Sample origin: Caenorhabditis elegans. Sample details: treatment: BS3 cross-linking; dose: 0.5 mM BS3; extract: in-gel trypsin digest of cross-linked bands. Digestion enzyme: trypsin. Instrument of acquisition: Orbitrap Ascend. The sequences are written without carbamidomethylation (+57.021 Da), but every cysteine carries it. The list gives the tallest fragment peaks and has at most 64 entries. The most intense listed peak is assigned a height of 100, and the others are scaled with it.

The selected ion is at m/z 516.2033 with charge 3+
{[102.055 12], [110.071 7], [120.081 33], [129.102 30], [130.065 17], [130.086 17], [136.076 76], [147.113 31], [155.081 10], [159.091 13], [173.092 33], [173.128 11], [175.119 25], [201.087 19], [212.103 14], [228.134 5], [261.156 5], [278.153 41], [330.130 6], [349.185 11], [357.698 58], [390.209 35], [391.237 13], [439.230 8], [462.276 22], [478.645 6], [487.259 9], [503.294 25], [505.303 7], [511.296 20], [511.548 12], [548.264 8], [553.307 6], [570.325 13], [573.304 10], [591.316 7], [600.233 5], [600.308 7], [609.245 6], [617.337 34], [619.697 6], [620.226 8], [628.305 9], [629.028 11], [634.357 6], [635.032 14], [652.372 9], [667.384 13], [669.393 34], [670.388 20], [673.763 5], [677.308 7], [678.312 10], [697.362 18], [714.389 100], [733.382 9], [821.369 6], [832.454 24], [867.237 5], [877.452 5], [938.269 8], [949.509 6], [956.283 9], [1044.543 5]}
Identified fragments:
y1 +K 147.113
y2 +M 278.153
y3 +I 391.237
y4 +A 462.276
y5 +E 591.316
y7 +DD 821.369
y10^2+ +WGE[+23.9581] 609.245
y11^2+ +E 673.763
b2 +AE 201.087
b3 +E 330.130
b8 956.283
y1-18 129.102
y1-17 130.086
y5-18 573.304
y10-18^2+ 600.233
b8-18 938.269
a2 173.092
immonium E 102.055
immonium W 159.091
Best match: AEEWGEDDEAIMK with an aluminium ion in place of three protons (+23.958 Da) (unlocalised)
Confidence in the match: probable
Organism: Caenorhabditis elegans; Observed mass: 1545.588 Da